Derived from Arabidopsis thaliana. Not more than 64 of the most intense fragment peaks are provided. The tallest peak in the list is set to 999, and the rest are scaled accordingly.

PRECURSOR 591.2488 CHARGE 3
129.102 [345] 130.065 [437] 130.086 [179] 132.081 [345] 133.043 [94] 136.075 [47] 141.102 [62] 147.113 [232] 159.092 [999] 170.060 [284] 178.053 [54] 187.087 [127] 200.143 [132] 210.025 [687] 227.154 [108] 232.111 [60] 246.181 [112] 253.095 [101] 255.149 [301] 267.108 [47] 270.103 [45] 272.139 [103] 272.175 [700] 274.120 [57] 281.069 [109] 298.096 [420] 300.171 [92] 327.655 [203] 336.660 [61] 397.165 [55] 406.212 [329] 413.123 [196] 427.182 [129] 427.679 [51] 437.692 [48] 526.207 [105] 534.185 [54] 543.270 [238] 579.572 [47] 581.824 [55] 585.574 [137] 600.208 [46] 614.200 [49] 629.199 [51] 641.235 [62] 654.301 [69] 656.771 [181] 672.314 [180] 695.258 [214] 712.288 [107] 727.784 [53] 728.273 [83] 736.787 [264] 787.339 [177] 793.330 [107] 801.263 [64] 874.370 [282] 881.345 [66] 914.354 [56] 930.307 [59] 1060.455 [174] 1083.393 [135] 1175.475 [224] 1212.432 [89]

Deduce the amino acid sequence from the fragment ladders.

Precursor record: m/z 591.2488 | charge 3+ | neutral mass 1770.725 Da.

Starting from water plus a proton (19.018), the y series reads from the C-terminus:
y1 147.113: +128.095 = K
y2 246.181: +99.068 = V
y3 406.212: +160.031 = C(+57.02)
y4 543.270: +137.058 = H
y5 672.314: +129.044 = E
y6 787.339: +115.025 = D
y7 874.370: +87.031 = S
y8 1060.455: +186.085 = W
y9 1175.475: +115.020 = D
What is left from the last y ion to MH+: 596.26 = a stretch that the mass alone does not identify

Stepping through the b ions from the N-terminus, beginning from a proton (1.007):
b2 300.171: +299.164 = a gap (could be L/I + W, in either order)
b? 712.288: +412.117 = a stretch that the mass alone does not identify

Across the two ladders, b 300.171 to the complement of y 1175.475: 297.09 = a gap (could be C(+57.02) + H, in either order)

So far the sequence reads <299.164><297.09>DWSDEHC(cam)VK, with masses in place of the unread parts.

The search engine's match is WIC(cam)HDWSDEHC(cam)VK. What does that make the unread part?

The gap of 299.164 is WI, calculated 299.163.
The gap of 297.09 is C(cam)H, calculated 297.090.
Calculated mass 1770.724 Da; observed 1770.725 Da.

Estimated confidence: 99%
Peaks accounted for:
y1 147.113
y2 246.181
y3 406.212
y4 543.270
y4 2+ 272.139
y5 672.314
y5 2+ 336.660
y6 787.339
y7 874.370
y7 2+ 437.692
y8 1060.455
y9 1175.475
y10 2+ 656.771
y11 2+ 736.787
y12 2+ 793.330
b2 300.171
b5 712.288
y1-H2O 129.102
y1-NH3 130.086
y5-H2O 654.301
y5-H2O 2+ 327.655
y11-H2O 2+ 727.784
y11-NH3 2+ 728.273
a2 272.175
precursor-NH3 3+ 585.574
int(HD) 253.095
int(EH) 267.108
int(C(cam)H-CO) 270.103
int(IC(cam)) 274.120
int(C(cam)H) 298.096
int(HC(cam)V) 397.165
int(C(cam)HD) 413.123
int(IC(cam)HD) 526.207
imm. C(cam) 133.043
imm. W 159.092